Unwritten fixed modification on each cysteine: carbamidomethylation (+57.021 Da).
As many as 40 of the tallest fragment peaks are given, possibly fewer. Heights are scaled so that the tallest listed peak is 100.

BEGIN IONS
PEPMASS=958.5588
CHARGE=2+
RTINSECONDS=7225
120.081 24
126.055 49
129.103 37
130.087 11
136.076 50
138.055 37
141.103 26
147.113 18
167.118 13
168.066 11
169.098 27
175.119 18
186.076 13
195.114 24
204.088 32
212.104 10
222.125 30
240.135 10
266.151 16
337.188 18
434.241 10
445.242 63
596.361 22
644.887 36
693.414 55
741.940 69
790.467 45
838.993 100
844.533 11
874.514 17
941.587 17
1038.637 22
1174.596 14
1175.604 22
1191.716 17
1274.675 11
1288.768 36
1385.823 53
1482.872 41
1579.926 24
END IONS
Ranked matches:
1. APAPPPPPPPIVIQVPNSK [99%]
PTMs: none
Chemical formula: C91H146N22O23
Calculated mass: 1915.0931 Da
Explained intensity: 72%
Backbone bonds with an ion: 9 of 18
Observed mass: 1915.103 Da
Fragment ions:
ion	m/z
y16^2	838.993
y14^2	741.940
y4	445.242
y13^2	693.414
y13	1385.823
y15^2	790.467
y14	1482.872
y1-H2O	129.103
y12^2	644.887
y12	1288.768
b3-H2O	222.125
b2	169.098
a2	141.103
y15	1579.926
int. PP	195.114
y11^2	596.361
b4	337.188
y1	147.113
y11	1191.716
y17^2	874.514
int. PAP	266.151
int. PP-CO	167.118
y1-NH3	130.087
b3	240.135
b5	434.241
int. PN	212.104

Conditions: Taxonomy: Bombyx mori. Sample details: extract: HILIC glycopeptide enrichment, trypsin in-solution digest. Proteolytic enzyme: trypsin. MS2 spectra: HCD, acquired on Q Exactive HF.